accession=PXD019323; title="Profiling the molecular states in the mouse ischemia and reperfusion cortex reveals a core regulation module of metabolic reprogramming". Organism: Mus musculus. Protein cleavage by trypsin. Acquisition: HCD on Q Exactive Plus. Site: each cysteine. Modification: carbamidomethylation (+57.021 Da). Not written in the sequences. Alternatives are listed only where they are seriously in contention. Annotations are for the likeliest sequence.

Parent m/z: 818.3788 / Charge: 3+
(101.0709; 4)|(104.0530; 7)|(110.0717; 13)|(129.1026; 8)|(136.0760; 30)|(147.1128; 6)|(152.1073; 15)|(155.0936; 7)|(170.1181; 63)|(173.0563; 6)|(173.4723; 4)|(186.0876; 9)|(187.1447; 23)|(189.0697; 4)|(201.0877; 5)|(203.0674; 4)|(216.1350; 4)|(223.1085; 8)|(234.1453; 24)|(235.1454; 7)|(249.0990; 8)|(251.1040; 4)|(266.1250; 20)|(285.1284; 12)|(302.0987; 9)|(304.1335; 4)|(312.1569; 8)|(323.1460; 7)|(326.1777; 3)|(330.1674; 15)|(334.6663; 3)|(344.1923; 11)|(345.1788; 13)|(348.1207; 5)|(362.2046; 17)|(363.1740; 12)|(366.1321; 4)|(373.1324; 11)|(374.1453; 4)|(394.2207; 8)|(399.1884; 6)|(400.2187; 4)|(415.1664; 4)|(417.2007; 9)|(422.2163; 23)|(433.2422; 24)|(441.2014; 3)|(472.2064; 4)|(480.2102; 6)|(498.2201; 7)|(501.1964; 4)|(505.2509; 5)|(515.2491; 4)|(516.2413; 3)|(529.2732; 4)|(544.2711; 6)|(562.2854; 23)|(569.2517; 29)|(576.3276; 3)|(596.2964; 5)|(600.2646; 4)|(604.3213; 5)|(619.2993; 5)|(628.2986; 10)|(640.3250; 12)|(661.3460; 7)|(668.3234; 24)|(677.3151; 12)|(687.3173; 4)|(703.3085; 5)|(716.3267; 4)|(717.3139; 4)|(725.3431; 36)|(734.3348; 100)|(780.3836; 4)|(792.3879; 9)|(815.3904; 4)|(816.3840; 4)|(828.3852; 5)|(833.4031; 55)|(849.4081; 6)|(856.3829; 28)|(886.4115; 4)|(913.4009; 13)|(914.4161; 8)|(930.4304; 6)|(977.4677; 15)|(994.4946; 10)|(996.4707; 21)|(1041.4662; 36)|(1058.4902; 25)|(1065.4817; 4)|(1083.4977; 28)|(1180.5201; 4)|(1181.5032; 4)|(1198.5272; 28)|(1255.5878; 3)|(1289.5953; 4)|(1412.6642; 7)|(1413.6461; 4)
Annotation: {"y1": 147.1128, "y2": 234.1453, "y3": 362.2046, "y4": 433.2422, "y5": 562.2854, "y6": 677.3151, "y7": 734.3348, "y8": 833.4031, "y8^2": 417.2007, "y9": 996.4707, "y10": 1083.4977, "y11": 1198.5272, "y12": 1412.6642, "b2": 266.1250, "b3": 323.1460, "b4": 422.2163, "b5": 569.2517, "b5^2": 285.1284, "b6": 668.3234, "b6^2": 334.6663, "b7": 725.3431, "b7^2": 363.1740, "b8": 856.3829, "b9": 913.4009, "b10": 1041.4662, "b11": 1255.5878, "b11^2": 628.2986, "y1-H2O": 129.1026, "y2-H2O": 216.1350, "y3-H2O": 344.1923, "y3-NH3": 345.1788, "y5-H2O": 544.2711, "y7-H2O": 716.3267, "y7-NH3": 717.3139, "y8-H2O": 815.3904, "y8-NH3": 816.3840, "y10-H2O": 1065.4817, "y11-H2O": 1180.5201, "y11-NH3": 1181.5032, "b2-NH3": 249.0990, "b5-CH4SO": 505.2509, "b6-CH4SO": 604.3213, "b7-CH4SO": 661.3460, "b8-CH4SO": 792.3879, "b9-CH4SO": 849.4081, "b10-CH4SO": 977.4677, "b11-H2O^2": 619.2993, "a4": 394.2207, "a6": 640.3250, "a8": 828.3852, "GD internal": 173.0563, "QG internal": 186.0876, "GM internal": 189.0697, "EA internal": 201.0877, "DS internal": 203.0674, "SY-CO internal": 223.1085, "SY internal": 251.1040, "GDE internal": 302.0987, "GVM[Oxidation] internal": 304.1335, "K[hydroxyisobutyryl]D internal": 330.1674, "DSY-H2O internal": 348.1207, "DSY internal": 366.1321, "GQK[hydroxyisobutyryl] internal": 400.2187, "GQK[hydroxyisobutyryl]D internal": 515.2491, "immonium Q": 101.0709, "immonium M": 104.0530, "immonium H": 110.0717, "immonium Y": 136.0760}
Match: HQGVM[Oxidation]VGMGQK[hydroxyisobutyryl]DSYVGDEAQSK
Assignment confidence: 90%
Modified residues: oxidation on M5 and hydroxyisobutyrylation on K11; Formula: C101H161N29O38S2; Monoisotopic mass: 2452.0999 Da; Precursor mass error: +6.0 ppm; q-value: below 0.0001; Precursor neutral mass: 2452.115 Da; Order not fixed by the main ion series: H1-Q2